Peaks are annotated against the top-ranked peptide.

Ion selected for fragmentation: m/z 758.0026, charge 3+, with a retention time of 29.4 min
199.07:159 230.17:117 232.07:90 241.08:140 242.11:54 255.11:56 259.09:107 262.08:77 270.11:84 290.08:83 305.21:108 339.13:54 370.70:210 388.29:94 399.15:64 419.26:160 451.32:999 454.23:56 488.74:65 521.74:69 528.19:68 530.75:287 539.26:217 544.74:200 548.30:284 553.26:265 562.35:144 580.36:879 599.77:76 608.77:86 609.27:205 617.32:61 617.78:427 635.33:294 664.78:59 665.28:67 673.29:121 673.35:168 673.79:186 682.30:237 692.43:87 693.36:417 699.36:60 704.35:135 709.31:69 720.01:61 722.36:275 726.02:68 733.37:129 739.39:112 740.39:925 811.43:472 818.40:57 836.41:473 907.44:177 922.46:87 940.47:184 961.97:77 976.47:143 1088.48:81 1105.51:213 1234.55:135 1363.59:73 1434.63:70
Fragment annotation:
* 451.32 = y1
* 580.36 = y2
* 740.39 = y3
* 370.70 = y3^2
* 811.43 = y4
* 940.47 = y5
* 419.26 = b1
* 548.30 = b2
* 635.33 = b3
* 722.36 = b4
* 836.41 = b5
* 907.44 = b6
* 562.35 = y2-H2O
* 922.46 = y5-H2O
* 617.32 = b3-H2O
* 704.35 = b4-H2O
* 818.40 = b5-H2O
* 976.47 = b7-H3PO4
* 1105.51 = b8-H3PO4
* 1234.55 = b9-H3PO4
* 1363.59 = b10-H3PO4
* 1434.63 = b11-H3PO4
* 232.07 = int(AC[Carbamidomethyl])
* 241.08 = int(EE-H2O)
* 259.09 = int(EE)
* 262.08 = int(C[Carbamidomethyl]E-CO)
* 290.08 = int(C[Carbamidomethyl]E)
* 305.21 = tag ion
Proposed peptides:
* [TMTpro]-NESSNAS[Phospho]EEEAC[Carbamidomethyl]EK[TMTpro], probability 0.99
Mods: a TMTpro tag on the N-terminus, phosphorylation on S7, carbamidomethylation on C12 and a TMTpro tag on K14 | Elemental formula: C75[13C]14H145N20[15N]4O40PS | Explained intensity: 60% | Protein: Ran-binding protein 3 (RANBP3, Q9H6Z4) | Protein positions: 238-251 | Precursor neutral mass: 2270.986 Da

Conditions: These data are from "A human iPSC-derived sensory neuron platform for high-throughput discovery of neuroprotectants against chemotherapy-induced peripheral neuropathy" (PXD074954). Sample: Homo sapiens. Recorded for this sample: run type: fraction series; extract: Fe-NTA phosphopeptide enrichment; fraction: 17. For digestion, trypsin was used. Instrument: Orbitrap Ascend; fragmentation: HCD.